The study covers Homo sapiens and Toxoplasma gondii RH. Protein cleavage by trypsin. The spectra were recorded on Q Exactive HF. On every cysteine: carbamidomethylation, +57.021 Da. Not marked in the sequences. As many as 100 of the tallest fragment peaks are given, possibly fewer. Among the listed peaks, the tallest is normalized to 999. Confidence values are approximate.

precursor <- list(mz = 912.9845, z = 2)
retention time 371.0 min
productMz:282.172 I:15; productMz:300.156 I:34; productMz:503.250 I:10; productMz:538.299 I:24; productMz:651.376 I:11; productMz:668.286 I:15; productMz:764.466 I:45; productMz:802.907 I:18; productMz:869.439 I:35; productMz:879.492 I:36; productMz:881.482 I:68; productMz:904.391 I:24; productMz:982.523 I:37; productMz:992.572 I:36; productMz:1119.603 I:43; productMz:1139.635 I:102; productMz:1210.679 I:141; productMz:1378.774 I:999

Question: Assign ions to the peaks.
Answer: 538.299 (y4), 651.376 (y5 +I), 764.466 (y6 +L), 879.492 (y7 +D), 992.572 (y8 +L), 1139.635 (y9 +F), 1210.679 (y10 +A), 1378.774 (y12 +PA), 300.156 (b3 +DAL)

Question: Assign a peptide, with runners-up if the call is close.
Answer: DALM[Oxidation]PAAFLDLILYSR
Estimated confidence: 99%